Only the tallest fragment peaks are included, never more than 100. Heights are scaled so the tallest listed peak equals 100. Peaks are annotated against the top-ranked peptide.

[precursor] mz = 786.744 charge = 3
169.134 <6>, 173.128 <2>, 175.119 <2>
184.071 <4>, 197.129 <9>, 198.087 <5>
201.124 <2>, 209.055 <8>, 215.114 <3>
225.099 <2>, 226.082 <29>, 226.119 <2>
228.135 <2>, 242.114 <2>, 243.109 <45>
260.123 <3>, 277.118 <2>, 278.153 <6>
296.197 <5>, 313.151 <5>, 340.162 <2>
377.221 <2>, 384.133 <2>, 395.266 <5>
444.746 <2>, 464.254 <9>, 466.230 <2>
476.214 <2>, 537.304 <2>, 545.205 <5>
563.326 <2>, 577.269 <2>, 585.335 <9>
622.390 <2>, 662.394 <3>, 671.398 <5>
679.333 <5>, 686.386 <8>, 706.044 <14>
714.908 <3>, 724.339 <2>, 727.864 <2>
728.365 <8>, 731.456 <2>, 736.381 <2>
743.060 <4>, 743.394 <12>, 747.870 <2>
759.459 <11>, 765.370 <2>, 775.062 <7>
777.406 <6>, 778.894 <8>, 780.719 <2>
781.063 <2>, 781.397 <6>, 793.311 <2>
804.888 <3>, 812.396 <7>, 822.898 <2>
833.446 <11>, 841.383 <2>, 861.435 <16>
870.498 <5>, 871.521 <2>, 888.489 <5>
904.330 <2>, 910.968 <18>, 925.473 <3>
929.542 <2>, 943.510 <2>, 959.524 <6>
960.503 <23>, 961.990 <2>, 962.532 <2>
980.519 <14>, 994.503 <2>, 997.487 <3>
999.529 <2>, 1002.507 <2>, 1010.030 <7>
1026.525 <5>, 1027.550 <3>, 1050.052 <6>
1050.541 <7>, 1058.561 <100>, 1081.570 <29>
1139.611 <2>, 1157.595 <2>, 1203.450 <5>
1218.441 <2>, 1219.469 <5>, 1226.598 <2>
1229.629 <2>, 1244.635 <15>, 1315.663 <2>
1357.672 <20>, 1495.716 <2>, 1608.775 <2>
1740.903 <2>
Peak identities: 278.153 [y2 +MK], 377.221 [y3 +V], 464.254 [y4 +S], 563.326 [y5 +V], 662.394 [y6 +V], 888.489 [y8 +PE], 444.746 [y8++], 959.524 [y9 +A], 1357.672 [y13], 679.333 [y13++], 747.870 [y14++ +H], 1608.775 [y15 +N], 804.888 [y15++], 861.435 [y16++ +L], 910.968 [y17++ +V], 960.503 [y18++ +V], 1010.030 [y19++ +V], 1058.561 [y20++ +P], 706.044 [y20+++], 243.109 [b2 +NQ], 340.162 [b3 +P], 1050.052 [y20-NH3++], 225.099 [b2-H2O], 226.082 [b2-NH3], 1081.570 [b10-NH3], 215.114 [a2], 781.063 [p-NH3+++], 169.134 [internal PV-CO], 197.129 [internal PV], 226.119 [internal QP], 228.135 [internal LN], 296.197 [internal PVV], 395.266 [internal PVVV], 622.390 [internal PVVVLN]
Likeliest peptide: NQPVVVLNHPDADAPEVVSVMK
Reliability: 0.99
Mods: none | Molecular formula: C103H168N28O33S | Theoretical neutral mass: 2357.2049 Da | Explained intensity: 59% | Backbone bonds with an ion: 15 of 21

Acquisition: The sample was taken from Homo sapiens. Experimental condition: strain: U2OS; treatment: hydroxyurea; time: 24 h; extract: His10-SUMO-2 conjugate purification (denaturing). Peptides were generated by digestion with trypsin. MS2 fragmentation method: HCD.